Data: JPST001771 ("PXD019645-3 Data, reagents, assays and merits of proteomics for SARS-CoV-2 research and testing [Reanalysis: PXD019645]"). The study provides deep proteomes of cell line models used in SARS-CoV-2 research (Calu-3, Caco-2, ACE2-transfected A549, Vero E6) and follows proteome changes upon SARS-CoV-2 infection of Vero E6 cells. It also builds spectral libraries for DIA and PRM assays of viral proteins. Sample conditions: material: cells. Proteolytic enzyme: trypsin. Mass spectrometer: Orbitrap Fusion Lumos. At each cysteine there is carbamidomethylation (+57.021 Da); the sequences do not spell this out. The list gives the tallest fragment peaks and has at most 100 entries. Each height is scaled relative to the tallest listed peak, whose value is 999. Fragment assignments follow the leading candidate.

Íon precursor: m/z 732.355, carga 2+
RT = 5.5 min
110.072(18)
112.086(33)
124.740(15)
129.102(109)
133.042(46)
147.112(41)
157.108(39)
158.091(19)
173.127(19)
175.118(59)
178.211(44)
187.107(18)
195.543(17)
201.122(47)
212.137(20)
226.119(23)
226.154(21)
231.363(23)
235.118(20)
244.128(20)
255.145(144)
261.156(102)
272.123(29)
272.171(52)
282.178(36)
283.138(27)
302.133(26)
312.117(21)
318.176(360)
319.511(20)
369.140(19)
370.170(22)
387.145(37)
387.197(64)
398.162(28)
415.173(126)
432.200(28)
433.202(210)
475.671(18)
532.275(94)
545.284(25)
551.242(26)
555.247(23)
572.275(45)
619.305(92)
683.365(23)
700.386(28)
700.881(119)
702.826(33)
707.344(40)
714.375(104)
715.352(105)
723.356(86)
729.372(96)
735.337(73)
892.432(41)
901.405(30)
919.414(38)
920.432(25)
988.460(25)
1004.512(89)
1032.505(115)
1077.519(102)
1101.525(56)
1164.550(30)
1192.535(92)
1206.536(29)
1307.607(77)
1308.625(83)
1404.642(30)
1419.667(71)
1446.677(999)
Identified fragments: 175.118 is y(1) +R, 272.171 is y(2) +P, 432.200 is y(3) +C, 545.284 is y(4) +I, 729.372 is y(6) +PS, 892.432 is y(7) +Y, 1077.519 is y(9) +GQ, 1206.536 is y(10) +E, 1307.607 is y(11) +T, 387.197 is b(3) +RTE, 572.275 is b(5) +GQ, 735.337 is b(6) +Y, 919.414 is b(8) +PS, 1032.505 is b(9) +I, 1192.535 is b(10) +C, 157.108 is y(1)-H2O, 158.091 is y(1)-NH3, 255.145 is y(2)-NH3, 415.173 is y(3)-NH3, 370.170 is b(3)-NH3, 555.247 is b(5)-NH3, 901.405 is b(8)-H2O, 707.344 is a(6), 1004.512 is a(9), 723.356 is parent-H2O++, 112.086 is immonium R-NH3, 133.042 is immonium C(cam)
Best match: RTEGQYPSICPR
Match confidence: 0.99
Mods: only the fixed ones
Formula: C61H98N20O20S
Monoisotopic mass: 1462.6987 Da
Explained intensity: 33%
Cleavages seen: 9 of 11
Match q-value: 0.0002
Neutral mass: 1462.695 Da